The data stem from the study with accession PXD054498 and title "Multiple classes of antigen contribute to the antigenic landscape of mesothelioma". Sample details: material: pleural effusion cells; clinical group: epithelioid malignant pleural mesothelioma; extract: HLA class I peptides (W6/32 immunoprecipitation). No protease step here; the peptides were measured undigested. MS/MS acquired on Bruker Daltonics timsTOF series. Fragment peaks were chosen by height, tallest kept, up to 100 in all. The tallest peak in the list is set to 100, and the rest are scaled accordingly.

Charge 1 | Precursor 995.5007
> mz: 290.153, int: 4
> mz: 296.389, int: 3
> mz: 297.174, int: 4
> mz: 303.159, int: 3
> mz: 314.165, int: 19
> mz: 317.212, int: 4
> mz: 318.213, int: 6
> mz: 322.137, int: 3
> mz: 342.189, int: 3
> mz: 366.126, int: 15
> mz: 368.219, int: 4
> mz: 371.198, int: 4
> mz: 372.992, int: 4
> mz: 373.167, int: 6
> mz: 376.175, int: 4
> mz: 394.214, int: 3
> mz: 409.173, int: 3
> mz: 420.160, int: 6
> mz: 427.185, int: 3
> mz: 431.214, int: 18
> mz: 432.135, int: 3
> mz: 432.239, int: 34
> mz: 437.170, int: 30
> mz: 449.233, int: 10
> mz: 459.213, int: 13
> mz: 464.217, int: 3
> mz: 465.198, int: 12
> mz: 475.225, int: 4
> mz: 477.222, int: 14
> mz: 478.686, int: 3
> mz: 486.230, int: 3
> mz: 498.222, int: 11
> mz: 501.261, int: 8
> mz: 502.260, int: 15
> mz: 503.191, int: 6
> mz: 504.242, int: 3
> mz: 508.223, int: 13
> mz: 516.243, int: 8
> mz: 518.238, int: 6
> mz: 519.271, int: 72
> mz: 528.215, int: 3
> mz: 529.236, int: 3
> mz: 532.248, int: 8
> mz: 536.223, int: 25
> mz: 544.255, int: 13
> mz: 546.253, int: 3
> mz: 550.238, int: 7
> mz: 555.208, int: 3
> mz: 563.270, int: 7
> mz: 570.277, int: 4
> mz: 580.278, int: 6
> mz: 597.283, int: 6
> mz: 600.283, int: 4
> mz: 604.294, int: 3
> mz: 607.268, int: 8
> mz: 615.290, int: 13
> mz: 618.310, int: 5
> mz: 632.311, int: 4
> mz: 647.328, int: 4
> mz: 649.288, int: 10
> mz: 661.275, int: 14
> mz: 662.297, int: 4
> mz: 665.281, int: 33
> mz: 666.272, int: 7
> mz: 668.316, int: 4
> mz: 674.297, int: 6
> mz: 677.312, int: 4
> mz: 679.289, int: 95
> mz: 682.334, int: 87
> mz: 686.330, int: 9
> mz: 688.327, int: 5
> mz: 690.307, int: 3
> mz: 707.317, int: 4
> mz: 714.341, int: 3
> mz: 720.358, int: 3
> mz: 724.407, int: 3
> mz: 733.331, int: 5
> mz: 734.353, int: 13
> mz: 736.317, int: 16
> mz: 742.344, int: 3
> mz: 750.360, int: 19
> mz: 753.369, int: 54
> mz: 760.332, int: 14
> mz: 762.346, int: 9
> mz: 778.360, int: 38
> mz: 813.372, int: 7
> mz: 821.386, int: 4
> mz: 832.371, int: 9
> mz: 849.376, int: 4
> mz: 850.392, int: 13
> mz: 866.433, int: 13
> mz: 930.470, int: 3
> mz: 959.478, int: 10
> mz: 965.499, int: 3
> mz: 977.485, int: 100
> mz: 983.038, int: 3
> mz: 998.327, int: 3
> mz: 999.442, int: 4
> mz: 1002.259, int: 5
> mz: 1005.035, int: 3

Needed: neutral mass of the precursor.
From (m/z − 1.00728) × 1 we get 994.493 Da.

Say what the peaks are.
- 977.485: p-H2O
- 679.289: b6
- 682.334: y6
- 519.271: y5
- 753.369: y7
- 778.360: b7
- 432.239: y4
- 314.165: b3
- 750.360: a7
- 736.317: y7-NH3
- 366.126: internal-YSD
- 502.260: y5-NH3
- 760.332: b7-H2O
- 477.222: b4
- 661.275: b6-H2O
- 459.213: b4-H2O
- 866.433: y8
- 465.198: internal-YSDV
- 449.233: a4
- 501.261: y5-H2O
- 373.167: internal-SDVA
- 849.376: b8
- 317.212: y3
- 821.386: a8
- 546.253: b5-H2O
- 322.137: internal-AYS

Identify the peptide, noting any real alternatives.
EIAYSDVAK
Chance of being right: 99%
Next best: none found

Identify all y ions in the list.
y3, y4, y5, y6, y7 and y8.

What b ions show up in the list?
b3, b4, b6, b7 and b8.

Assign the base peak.
m/z 977.485: p-H2O, the whole peptide after loss of water.

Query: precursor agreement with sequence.
m/z calculated: 995.5044. Resulting error: -3.7 ppm.